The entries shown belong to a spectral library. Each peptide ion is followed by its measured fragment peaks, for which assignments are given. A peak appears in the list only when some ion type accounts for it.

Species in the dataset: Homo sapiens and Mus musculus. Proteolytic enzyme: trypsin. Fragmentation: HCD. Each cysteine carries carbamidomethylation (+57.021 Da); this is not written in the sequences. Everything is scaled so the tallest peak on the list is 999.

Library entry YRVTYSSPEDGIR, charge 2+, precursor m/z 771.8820
mz 102.06 intensity 132 <Imm-E>; mz 136.08 intensity 175 <Imm-Y>; mz 158.09 intensity 65 <y1-NH3>; mz 175.12 intensity 366 <y1>; mz 303.14 intensity 320 <b2-NH3>; mz 320.17 intensity 120 <b2>;
mz 345.22 intensity 999 <y3>; mz 460.25 intensity 128 <y4>; mz 686.35 intensity 81 <y6>; mz 762.87 intensity 117 <parent-H2O++>; mz 857.41 intensity 79 <b7>; mz 860.41 intensity 118 <y8>;
mz 1023.48 intensity 89 <y9>; mz 1083.51 intensity 94 <b9>; mz 1124.52 intensity 132 <y10>; mz 1198.54 intensity 486 <b10>; mz 1223.59 intensity 144 <y11>
Confidence: 99%